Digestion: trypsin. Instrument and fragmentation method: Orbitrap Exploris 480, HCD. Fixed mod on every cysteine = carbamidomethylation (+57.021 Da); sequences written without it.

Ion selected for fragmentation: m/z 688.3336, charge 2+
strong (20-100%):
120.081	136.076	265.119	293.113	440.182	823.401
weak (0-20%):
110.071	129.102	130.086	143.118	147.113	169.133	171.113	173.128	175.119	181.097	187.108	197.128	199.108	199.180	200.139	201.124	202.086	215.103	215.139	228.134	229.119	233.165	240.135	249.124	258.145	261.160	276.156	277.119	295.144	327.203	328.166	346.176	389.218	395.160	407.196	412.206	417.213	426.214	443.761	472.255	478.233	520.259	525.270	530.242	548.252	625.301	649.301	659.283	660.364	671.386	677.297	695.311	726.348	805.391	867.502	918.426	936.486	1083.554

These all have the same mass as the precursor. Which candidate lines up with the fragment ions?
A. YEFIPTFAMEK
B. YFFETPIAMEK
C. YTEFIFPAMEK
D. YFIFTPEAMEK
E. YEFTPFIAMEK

A = YEFIPTFAMEK. A count of matched b and y ions gives 12 for A, 4 for B, 5 for C, 5 for D and 8 for E.

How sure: almost certain, 99%
Fragment ions: 120.081 -> imm(F); 129.102 -> y1-H2O; 130.086 -> y1-NH3; 136.076 -> imm(Y); 147.113 -> y1; 171.113 -> internal PT-CO; 181.097 -> internal PT-H2O; 199.108 -> internal PT; 233.165 -> internal FI-CO; 249.124 -> internal TF; 258.145 -> y2-H2O; 261.160 -> internal FI; 265.119 -> a2; 276.156 -> y2; 277.119 -> internal EF; 293.113 -> b2; 328.166 -> internal PTF-H2O; 346.176 -> internal PTF; 407.196 -> y3; 412.206 -> y7^2; 417.213 -> internal PTFA; 440.182 -> b3; 478.233 -> y4; 548.252 -> internal PTFAM; 625.301 -> y5; 677.297 -> internal PTFAME; 726.348 -> y6; 805.391 -> y7-H2O; 823.401 -> y7; 936.486 -> y8; 1083.554 -> y9